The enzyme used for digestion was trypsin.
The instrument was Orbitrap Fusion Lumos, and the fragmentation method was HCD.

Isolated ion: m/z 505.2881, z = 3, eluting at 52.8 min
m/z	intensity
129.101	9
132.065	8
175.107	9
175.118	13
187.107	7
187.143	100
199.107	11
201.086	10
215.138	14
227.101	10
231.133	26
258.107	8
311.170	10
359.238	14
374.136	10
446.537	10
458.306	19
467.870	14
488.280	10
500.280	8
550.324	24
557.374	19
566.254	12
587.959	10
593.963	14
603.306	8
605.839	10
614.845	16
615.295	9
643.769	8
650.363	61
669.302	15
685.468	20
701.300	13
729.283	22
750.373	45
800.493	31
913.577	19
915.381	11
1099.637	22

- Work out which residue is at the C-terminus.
  Arginine, written R.

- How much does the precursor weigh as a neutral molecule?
  Mass (neutral) 1512.842 Da, computed as (m/z − 1.00728) × 3.

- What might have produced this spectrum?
  TIAEGELDKVVLAR (confident)

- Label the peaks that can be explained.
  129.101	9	n/a
132.065	8	n/a
175.107	9	n/a
175.118	13	y1
187.107	7	n/a
187.143	100	a2
199.107	11	n/a
201.086	10	int AE
215.138	14	b2
227.101	10	n/a
231.133	26	n/a
258.107	8	int AEG
311.170	10	n/a
359.238	14	y3
374.136	10	n/a
446.537	10	n/a
458.306	19	y4
467.870	14	n/a
488.280	10	n/a
500.280	8	n/a
550.324	24	y10(2+)
557.374	19	y5
566.254	12	n/a
587.959	10	n/a
593.963	14	n/a
603.306	8	n/a
605.839	10	y11-H2O(2+)
614.845	16	y11(2+)
615.295	9	n/a
643.769	8	n/a
650.363	61	y12(2+)
669.302	15	n/a
685.468	20	y6
701.300	13	n/a
729.283	22	n/a
750.373	45	n/a
800.493	31	y7
913.577	19	y8
915.381	11	n/a
1099.637	22	y10

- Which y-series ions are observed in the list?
  y1, y3, y4, y5, y6, y7, y8, y10, y11 and y12.

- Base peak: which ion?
  Peak at m/z 187.143, assigned a2: the first 2 residues (TI), charge 1+, minus CO.